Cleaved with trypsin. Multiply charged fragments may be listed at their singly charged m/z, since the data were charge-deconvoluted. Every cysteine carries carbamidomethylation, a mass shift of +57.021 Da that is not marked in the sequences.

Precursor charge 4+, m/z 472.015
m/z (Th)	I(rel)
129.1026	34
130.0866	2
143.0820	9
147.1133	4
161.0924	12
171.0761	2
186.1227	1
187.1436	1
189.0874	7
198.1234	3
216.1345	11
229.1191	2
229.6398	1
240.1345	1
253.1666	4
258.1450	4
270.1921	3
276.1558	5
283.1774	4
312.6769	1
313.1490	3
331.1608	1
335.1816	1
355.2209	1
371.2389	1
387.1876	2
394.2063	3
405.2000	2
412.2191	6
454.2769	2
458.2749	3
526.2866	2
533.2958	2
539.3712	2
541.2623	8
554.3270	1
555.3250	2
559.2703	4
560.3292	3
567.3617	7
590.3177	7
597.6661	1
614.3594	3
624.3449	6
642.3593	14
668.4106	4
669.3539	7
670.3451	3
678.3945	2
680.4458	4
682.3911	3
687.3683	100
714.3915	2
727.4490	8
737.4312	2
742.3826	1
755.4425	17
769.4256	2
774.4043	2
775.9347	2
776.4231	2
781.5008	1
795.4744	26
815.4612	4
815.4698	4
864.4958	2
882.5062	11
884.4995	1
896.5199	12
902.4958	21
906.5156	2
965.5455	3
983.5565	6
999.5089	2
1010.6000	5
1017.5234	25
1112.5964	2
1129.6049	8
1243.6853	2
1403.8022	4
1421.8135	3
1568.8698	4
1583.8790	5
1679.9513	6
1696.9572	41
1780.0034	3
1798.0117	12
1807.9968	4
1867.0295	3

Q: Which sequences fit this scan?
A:
1. STIRPSLLDSKPGKEEK - 0.99

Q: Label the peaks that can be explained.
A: 687.3683 -> y6, 1696.9572 -> y15, 129.1026 -> y1-H2O, 1017.5234 -> y9, 902.4958 -> y8, 755.4425 -> b7, 642.3593 -> b6, 1798.0117 -> y16, 161.0924 -> a2, 216.1345 -> SK internal, 727.4490 -> a7, 541.2623 -> PGKEE internal, 669.3539 -> y6-H2O, 189.0874 -> b2, 590.3177 -> y5, 983.5565 -> b9, 1679.9513 -> y15-NH3, 624.3449 -> b6-H2O, 412.2191 -> PGKE internal, 1583.8790 -> y14, 276.1558 -> y2, 258.1450 -> y2-H2O, 283.1774 -> KPG internal, 815.4612 -> y7, 147.1133 -> y1, 965.5455 -> b9-H2O, 458.2749 -> b4, 1780.0034 -> y16-H2O, 270.1921 -> IR internal, 670.3451 -> y6-NH3, 313.1490 -> DSK-H2O internal, 614.3594 -> a6, 198.1234 -> SK-H2O internal, 714.3915 -> y13++, 405.2000 -> y3, 454.2769 -> IRPS internal, 130.0866 -> y1-NH3, 737.4312 -> b7-H2O, 999.5089 -> y9-H2O, 526.2866 -> PSLLD internal, 555.3250 -> b5, 1112.5964 -> y10-H2O, 229.1191 -> LD internal, 387.1876 -> y3-H2O, 1243.6853 -> y11, 533.2958 -> y4, 171.0761 -> b2-H2O, 371.2389 -> TIR internal, 335.1816 -> y6-H2O++, 312.6769 -> b6-H2O++, 186.1227 -> GK internal, 229.6398 -> b4++, 331.1608 -> DSK internal

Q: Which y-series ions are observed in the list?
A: y1, y2, y3, y4, y5, y6, y7, y8, y9, y11, y13, y14, y15 and y16.